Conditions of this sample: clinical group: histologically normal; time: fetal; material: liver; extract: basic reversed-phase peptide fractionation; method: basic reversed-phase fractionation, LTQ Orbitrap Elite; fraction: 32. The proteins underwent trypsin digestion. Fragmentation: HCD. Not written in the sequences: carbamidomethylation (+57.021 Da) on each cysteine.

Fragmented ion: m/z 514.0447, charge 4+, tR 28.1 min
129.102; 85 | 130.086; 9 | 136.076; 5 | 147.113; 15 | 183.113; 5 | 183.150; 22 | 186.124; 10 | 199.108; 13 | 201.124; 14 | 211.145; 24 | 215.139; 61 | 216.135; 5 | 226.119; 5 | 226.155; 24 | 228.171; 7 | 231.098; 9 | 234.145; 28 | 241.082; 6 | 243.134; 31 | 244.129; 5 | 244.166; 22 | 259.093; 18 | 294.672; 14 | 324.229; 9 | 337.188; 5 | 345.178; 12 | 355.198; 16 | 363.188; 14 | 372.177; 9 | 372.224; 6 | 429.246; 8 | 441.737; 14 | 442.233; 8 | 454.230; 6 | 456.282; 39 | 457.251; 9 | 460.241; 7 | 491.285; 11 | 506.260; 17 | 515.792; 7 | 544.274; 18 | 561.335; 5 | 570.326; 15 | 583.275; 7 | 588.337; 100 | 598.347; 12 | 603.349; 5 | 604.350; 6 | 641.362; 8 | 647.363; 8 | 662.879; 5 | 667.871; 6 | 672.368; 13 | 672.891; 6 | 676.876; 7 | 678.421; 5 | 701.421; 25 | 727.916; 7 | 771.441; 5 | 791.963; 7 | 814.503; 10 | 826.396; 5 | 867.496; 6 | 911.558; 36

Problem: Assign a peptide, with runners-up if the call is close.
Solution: LEEVKDKDGKPLLPKESK
Conf.: very high, 99%

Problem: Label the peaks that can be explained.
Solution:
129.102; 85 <y1-H2O> | 130.086; 9 <y1-NH3> | 136.076; 5 <?> | 147.113; 15 <y1> | 183.113; 5 <?> | 183.150; 22 <internal-PL-CO> | 186.124; 10 <internal-GK> | 199.108; 13 <?> | 201.124; 14 <?> | 211.145; 24 <internal-PL> | 215.139; 61 <a2> | 216.135; 5 <y2-H2O> | 226.119; 5 <?> | 226.155; 24 <internal-KP> | 228.171; 7 <internal-VK> | 231.098; 9 <internal-EE-CO> | 234.145; 28 <y2> | 241.082; 6 <internal-EE-H2O> | 243.134; 31 <b2> | 244.129; 5 <internal-KD> | 244.166; 22 <?> | 259.093; 18 <internal-EE> | 294.672; 14 <y5 2+> | 324.229; 9 <internal-PLL> | 337.188; 5 <internal-PKE-H2O> | 345.178; 12 <y3-H2O> | 355.198; 16 <internal-PKE> | 363.188; 14 <y3> | 372.177; 9 <b3> | 372.224; 6 <internal-KDK> | 429.246; 8 <internal-KDGK> | 441.737; 14 <?> | 442.233; 8 <internal-PKES> | 454.230; 6 <?> | 456.282; 39 <y8 2+> | 457.251; 9 <?> | 460.241; 7 <?> | 491.285; 11 <y4> | 506.260; 17 <?> | 515.792; 7 <?> | 544.274; 18 <?> | 561.335; 5 <y15 3+> | 570.326; 15 <y5-H2O> | 583.275; 7 <?> | 588.337; 100 <y5> | 598.347; 12 <?> | 603.349; 5 <?> | 604.350; 6 <y16 3+> | 641.362; 8 <?> | 647.363; 8 <y17 3+> | 662.879; 5 <?> | 667.871; 6 <b12-H2O 2+> | 672.368; 13 <?> | 672.891; 6 <?> | 676.876; 7 <b12 2+> | 678.421; 5 <internal-PLLPKE> | 701.421; 25 <y6> | 727.916; 7 <y13 2+> | 771.441; 5 <?> | 791.963; 7 <y14 2+> | 814.503; 10 <y7> | 826.396; 5 <?> | 867.496; 6 <?> | 911.558; 36 <y8>

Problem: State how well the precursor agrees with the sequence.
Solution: From the calculated m/z, 514.0439, an error of +1.5 ppm follows.

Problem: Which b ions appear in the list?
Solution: b2, b3 and b12.

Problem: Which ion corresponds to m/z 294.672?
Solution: m/z 294.672 represents y5 2+, namely the last 5 residues (PKESK), charge 2+.